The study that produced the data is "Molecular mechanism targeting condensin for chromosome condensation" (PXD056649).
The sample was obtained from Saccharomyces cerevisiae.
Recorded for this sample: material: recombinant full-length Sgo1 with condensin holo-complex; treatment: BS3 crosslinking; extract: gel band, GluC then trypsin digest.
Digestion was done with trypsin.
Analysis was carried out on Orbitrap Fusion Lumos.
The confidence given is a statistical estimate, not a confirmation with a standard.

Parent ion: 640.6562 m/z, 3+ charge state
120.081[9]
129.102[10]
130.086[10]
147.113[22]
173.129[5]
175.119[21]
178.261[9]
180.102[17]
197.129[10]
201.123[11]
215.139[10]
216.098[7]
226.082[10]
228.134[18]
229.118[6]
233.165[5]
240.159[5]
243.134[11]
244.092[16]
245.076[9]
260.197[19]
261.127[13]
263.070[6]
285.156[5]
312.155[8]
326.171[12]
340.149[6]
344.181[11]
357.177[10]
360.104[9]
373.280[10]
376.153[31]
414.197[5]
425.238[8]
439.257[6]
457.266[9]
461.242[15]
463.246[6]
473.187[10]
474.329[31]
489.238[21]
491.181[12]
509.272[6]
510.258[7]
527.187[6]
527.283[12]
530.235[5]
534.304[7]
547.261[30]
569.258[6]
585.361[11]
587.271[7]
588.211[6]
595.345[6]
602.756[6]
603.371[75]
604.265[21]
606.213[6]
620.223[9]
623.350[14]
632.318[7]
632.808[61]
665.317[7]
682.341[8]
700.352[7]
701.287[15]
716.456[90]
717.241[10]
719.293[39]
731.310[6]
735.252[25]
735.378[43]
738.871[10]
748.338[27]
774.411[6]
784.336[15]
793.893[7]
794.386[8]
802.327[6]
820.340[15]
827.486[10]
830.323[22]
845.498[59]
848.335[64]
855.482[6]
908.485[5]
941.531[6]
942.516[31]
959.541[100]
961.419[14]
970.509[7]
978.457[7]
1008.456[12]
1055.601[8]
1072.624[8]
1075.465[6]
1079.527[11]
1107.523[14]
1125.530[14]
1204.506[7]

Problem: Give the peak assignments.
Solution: y8 959.541; y6 716.456; y5 603.371; b7 848.335; y7 845.498; b6 719.293; b3 376.153; y4 474.329; y8-NH3 942.516; y1 147.113; b7-H2O 830.323; b4 489.238; b5 604.265; y2 260.197; internal-LN 228.134; internal-NE 244.092; b7-CH4SO 784.336; b6-H2O 701.287; a4 461.242; a7 820.340; b8 961.419; b2 261.127; internal-M(ox)DID 491.181; internal-LET-H2O 326.171; y5-H2O 585.361; internal-LET 344.181; internal-EL 243.134; internal-DI-CO 201.123; y1-H2O 129.102; b2-CH4SO 197.129; y1-NH3 130.086; internal-ELN 357.177; internal-IDDE 473.187; internal-NE-H2O 226.082; internal-TL 215.139; y3 373.280; y7-H2O 827.486; internal-DE 245.076; internal-DDE 360.104; internal-LETL 457.266; b4-CH4SO 425.238; y9 1072.624; y9-NH3 1055.601; b3-CH4SO 312.155; b10 1204.506; internal-NE-CO 216.098; internal-M(ox)D 263.070; y8-H2O 941.531; b9 1075.465; internal-DI 229.118

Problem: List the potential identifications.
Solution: LM(ox)DIDDELNELETLIK
Match probability: 99%

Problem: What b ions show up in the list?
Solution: b2, b3, b4, b5, b6, b7, b8, b9 and b10.

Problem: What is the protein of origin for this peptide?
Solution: Structural maintenance of chromosomes protein 2 (SMC2, P38989), residues 884 to 899.

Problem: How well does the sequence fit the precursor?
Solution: theoretical_mz=640.6555; error=+1.2 ppm.

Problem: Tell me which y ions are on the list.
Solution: y1, y2, y3, y4, y5, y6, y7, y8 and y9.